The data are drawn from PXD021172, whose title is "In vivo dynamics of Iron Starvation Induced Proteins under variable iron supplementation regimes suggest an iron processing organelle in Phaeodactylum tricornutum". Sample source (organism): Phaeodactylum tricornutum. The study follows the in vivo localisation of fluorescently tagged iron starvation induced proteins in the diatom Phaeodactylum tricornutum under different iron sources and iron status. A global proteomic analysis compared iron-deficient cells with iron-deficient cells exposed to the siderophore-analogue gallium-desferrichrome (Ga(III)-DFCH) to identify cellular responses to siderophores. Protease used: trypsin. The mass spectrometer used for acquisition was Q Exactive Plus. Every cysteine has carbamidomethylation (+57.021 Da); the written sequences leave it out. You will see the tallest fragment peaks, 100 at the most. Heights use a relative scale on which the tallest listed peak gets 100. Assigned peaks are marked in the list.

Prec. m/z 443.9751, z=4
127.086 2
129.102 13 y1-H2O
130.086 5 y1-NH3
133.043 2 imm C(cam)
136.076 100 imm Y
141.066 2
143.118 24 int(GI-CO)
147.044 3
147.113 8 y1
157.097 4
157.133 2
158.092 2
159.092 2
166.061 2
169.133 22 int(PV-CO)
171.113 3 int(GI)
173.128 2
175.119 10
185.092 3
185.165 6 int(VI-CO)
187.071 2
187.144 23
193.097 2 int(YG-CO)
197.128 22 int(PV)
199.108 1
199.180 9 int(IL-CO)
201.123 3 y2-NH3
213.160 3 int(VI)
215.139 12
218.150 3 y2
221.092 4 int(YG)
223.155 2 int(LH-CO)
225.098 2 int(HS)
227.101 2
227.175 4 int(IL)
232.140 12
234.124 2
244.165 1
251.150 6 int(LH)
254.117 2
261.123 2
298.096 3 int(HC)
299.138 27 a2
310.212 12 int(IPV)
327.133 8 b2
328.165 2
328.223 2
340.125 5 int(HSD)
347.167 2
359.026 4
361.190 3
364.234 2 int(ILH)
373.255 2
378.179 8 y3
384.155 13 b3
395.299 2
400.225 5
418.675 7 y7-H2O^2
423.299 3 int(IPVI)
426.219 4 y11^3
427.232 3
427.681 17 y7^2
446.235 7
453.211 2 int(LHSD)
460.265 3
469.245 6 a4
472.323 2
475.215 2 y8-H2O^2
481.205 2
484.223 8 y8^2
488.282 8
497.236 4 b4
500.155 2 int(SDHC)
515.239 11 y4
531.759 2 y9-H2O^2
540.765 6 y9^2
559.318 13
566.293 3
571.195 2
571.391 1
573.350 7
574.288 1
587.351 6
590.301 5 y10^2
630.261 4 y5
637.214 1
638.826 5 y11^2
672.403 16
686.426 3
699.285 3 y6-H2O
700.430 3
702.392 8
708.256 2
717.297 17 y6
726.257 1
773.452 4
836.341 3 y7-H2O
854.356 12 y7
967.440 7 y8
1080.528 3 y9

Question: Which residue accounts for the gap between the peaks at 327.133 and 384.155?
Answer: That is a gap of 57.022, so it matches glycine (G) (residue mass 57.021).

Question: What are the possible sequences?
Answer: YYGIPVILHSDHCAK
Match confidence: 99%

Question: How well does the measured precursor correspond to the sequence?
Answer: We calculate m/z 443.9752, so the error is -0.2 ppm.

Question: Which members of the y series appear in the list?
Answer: y1, y2, y3, y4, y5, y6, y7, y8, y9, y10 and y11.